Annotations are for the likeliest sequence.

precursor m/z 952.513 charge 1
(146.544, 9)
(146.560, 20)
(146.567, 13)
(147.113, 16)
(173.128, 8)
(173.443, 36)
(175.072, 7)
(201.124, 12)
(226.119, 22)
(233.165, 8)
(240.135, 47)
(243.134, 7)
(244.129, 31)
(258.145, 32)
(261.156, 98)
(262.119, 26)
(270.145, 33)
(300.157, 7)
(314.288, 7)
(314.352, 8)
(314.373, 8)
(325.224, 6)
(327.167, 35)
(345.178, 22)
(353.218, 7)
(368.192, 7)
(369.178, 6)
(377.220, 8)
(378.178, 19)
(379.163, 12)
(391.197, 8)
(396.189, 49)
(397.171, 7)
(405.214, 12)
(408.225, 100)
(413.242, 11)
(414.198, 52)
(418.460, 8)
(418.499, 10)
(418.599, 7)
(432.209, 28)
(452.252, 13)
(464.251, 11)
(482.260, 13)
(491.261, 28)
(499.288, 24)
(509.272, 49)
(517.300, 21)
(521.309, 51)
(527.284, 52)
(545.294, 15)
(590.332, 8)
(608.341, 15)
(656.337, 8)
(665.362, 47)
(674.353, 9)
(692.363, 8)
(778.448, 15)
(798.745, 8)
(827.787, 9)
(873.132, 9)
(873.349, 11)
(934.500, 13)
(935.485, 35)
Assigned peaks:
| m/z | ion |
|---|---|
| 147.113 | y1 +K |
| 261.156 | y2 +N |
| 408.225 | y3 +F |
| 521.309 | y4 +L |
| 608.341 | y5 +S |
| 665.362 | y6 +G |
| 778.448 | y7 +L |
| 175.072 | b2 +SS |
| 345.178 | b4 +LG |
| 432.209 | b5 +S |
| 545.294 | b6 +L |
| 692.363 | b7 +F |
| 590.332 | y5-18 |
| 327.167 | b4-18 |
| 414.198 | b5-18 |
| 527.284 | b6-18 |
| 674.353 | b7-18 |
| 517.300 | a6 |
| 934.500 | precursor-18 |
| 935.485 | precursor-17 |
| 173.128 | SL-28 internal |
| 201.124 | SL internal |
| 240.135 | SLG-18 internal |
| 258.145 | SLG internal |
| 262.119 | FN internal |
| 405.214 | GSLF internal |
Best match: SSLGSLFNK, very strong
Formula: C42H69N11O14
Calculated monoisotopic mass: 951.5025 Da
Share of listed intensity explained: 58%
Backbone bonds with an ion: 7 of 8
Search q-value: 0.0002
Protein match: Armadillo repeat-containing X-linked protein 3 (ARMCX3, Q9UH62)
Residues: 287-295
Protein's organism: Homo sapiens
Order not shown by the fragments: none

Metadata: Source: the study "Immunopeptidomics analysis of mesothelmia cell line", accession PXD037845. Source species: Homo sapiens. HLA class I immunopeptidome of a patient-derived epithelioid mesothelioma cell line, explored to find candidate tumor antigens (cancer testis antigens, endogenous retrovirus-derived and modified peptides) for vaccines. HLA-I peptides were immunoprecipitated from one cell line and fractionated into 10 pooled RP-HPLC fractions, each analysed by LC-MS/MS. The peptides went into the measurement without being digested by a protease. The data come from Orbitrap Fusion.